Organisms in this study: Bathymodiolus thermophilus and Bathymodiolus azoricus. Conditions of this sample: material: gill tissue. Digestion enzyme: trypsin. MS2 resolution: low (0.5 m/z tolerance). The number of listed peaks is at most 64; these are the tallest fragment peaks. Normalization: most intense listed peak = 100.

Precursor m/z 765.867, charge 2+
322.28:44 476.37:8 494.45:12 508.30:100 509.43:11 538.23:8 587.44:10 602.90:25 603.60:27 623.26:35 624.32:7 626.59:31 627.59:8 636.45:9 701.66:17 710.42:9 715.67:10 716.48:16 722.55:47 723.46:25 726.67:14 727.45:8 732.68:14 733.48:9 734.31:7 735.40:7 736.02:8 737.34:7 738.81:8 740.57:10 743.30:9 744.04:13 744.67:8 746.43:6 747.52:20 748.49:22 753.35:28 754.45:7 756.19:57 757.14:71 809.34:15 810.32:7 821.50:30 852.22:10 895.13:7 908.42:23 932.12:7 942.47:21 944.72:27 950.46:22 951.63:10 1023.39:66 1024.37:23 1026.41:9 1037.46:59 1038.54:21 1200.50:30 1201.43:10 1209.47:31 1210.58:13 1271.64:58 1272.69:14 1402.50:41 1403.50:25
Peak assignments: {"y2 +FR": 322.28, "y4 +GE": 508.30, "y5 +D": 623.26, "y6 +V": 722.55, "y7 +V": 821.50, "y8 +E": 950.46, "y9 +S": 1037.46, "y10 +Y": 1200.50, "y11 +A": 1271.64, "y11 2+": 636.45, "y12 +M": 1402.50, "b4": 494.45, "b6 +SE": 710.42, "b7 +V": 809.34, "b8 +V": 908.42, "b9 +D": 1023.39, "b11 +GE": 1209.47, "parent-H2O 2+": 757.14, "y4 13C": 509.43, "y5 13C": 624.32, "y6 13C": 723.46, "b7 13C": 810.32, "y8 13C": 951.63, "b9 13C": 1024.37, "y9 13C": 1038.54, "y10 13C": 1201.43, "b11 13C": 1210.58, "y11 13C": 1272.69, "y12 13C": 1403.50}
Proposed sequence: KMAYSEVVDGEFR (confidence 0.99)
PTMs: none
Intensity explained: 63%
Observed mass: 1529.719 Da
Stretches of unproven order: G10-E11, F12-R13